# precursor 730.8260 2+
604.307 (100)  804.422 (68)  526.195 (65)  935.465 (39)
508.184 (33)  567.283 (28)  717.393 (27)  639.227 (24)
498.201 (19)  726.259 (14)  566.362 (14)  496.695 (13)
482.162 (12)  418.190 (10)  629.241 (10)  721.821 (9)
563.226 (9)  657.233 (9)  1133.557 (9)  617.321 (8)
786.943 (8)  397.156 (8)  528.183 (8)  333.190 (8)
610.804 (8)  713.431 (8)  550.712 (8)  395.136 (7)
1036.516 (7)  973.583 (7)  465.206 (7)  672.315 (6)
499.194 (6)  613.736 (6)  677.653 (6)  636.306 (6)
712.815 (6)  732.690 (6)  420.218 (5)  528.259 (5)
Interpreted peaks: [(333.190, "y_2"), (420.218, "y_3"), (604.307, "y_5"), (717.393, "y_6"), (804.422, "y_7"), (935.465, "y_8"), (1036.516, "y_9"), (1133.557, "y_10"), (567.283, "y_10^2"), (610.804, "y_11^2"), (526.195, "b_5"), (657.233, "b_6"), (508.184, "b_5-H2O"), (639.227, "b_6-H2O"), (726.259, "b_7-H2O"), (498.201, "a_5"), (629.241, "a_6"), (721.821, "parent-H2O^2")]
Ranking: {"C(+39.99)PSPTMSLPSSWK": "75%", "other": "25%"}
Measured neutral mass: 1459.637 Da

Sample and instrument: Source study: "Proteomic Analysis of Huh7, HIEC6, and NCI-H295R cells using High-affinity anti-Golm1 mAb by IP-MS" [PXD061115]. Sample from Homo sapiens. The sample: strain: NCI-H295R; treatment: control IgG pull-down; extract: immunoprecipitation. The protease here was trypsin. Note that the instrument was Bruker Daltonics timsTOF series.